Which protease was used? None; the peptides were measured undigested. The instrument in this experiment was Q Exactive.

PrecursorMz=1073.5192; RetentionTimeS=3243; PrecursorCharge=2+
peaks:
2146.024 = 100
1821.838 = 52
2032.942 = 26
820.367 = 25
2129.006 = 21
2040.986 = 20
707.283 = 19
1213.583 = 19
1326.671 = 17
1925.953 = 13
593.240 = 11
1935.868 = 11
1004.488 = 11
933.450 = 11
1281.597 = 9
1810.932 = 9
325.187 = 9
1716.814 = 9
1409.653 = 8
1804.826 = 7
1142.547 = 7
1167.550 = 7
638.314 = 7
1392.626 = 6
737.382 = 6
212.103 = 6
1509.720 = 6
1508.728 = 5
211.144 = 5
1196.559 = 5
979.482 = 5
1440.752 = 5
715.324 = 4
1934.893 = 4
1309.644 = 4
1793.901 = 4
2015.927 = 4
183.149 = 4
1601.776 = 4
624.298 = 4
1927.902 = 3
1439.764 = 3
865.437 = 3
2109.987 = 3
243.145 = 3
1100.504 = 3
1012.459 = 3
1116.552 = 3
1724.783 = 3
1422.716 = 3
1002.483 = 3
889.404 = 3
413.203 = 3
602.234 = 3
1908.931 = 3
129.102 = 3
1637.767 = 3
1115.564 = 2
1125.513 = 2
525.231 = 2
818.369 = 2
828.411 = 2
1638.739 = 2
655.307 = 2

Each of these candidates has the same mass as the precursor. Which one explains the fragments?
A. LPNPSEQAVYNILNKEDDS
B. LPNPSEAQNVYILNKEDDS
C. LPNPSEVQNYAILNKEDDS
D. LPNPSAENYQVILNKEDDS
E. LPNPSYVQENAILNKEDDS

The peptide is LPNPSEVQNYAILNKEDDS (C). Matches (b and y ions) = 21 for A, 21 for B, 25 for C, 17 for D and 20 for E.

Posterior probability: 99%
Fragment matches:
  183.149 a2
  211.144 b2
  212.103 PN internal
  243.145 NK internal
  325.187 b3
  413.203 PSEV internal
  525.231 PNPSE internal
  593.240 y5
  624.298 PNPSEV internal
  638.314 b6
  655.307 PSEVQN internal
  707.283 y6
  737.382 b7
  820.367 y7
  865.437 b8
  933.450 y8
  979.482 b9
  1004.488 y9
  1125.513 b10-NH3
  1142.547 b10
  1167.550 y10
  1196.559 b11-NH3
  1213.583 b11
  1281.597 y11
  1309.644 b12-NH3
  1326.671 b12
  1392.626 y12-NH3
  1409.653 y12
  1422.716 b13-NH3
  1508.728 y13
  1509.720 y13 M+1
  1637.767 y14
  1724.783 y15
  1793.901 b16-NH3
  1804.826 y16-NH3
  1810.932 b16
  1821.838 y16
  1908.931 b17-NH3
  1925.953 b17
  2015.927 y18-NH3
  2032.942 y18
  2040.986 b18
  2146.024 prec